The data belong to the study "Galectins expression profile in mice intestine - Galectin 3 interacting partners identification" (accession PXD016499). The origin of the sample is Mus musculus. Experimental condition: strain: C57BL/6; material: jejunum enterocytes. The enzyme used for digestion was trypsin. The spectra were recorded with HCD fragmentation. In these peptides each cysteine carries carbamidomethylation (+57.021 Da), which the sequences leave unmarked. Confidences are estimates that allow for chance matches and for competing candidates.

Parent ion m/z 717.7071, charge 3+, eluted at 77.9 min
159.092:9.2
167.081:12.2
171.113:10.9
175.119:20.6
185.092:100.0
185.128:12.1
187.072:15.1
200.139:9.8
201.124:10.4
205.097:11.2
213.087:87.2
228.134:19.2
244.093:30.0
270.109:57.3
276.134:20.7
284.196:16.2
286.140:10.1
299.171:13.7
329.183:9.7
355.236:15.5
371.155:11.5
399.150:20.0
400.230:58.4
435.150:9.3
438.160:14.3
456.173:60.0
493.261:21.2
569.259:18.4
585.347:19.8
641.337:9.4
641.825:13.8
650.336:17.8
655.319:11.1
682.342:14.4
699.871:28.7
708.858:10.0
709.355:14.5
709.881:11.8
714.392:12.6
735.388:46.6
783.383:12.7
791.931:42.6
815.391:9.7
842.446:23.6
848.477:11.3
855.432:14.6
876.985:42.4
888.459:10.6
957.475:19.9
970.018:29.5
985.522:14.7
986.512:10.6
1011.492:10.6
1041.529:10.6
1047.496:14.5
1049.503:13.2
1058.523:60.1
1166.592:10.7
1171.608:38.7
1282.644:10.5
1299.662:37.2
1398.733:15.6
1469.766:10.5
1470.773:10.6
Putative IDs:
  (+26)-DAGEGLLAVQITDQEGKPQR (0.85)
Calculated monoisotopic mass: 2150.0968 Da
Error: +1.3 ppm
Intensity explained: 79%
Bond coverage: 16 of 19
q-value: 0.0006
Species: Mus musculus
Peak annotations: a2 (185.092), b2 (213.087), y9 (1058.523), b5 (456.173), y3 (400.230), b3 (270.109), y13^2 (735.388), y14^2 (791.931), y16^2 (876.985), y10 (1171.608), y11 (1299.662), internal DQ (244.093), y18^2 (970.018), y12^2 (699.871), y7 (842.446), y1 (175.119), b4 (399.150), y8 (957.475), y5 (585.347), internal VQ (228.134), b6 (569.259), y11^2 (650.336), internal GLL (284.196), y12 (1398.733), internal GLLA (355.236), internal GE (187.072), b7 (682.342), b5-H2O (438.160), y11-NH3^2 (641.825), internal AVQ (299.171), y6 (714.392), internal LA (185.128), a4 (371.155), y15^2 (848.477), internal GL (171.113), y13 iso1 (1470.773), y11-NH3 (1282.644), y13 (1469.766), internal VQ-CO (200.139), y11-H2O^2 (641.337)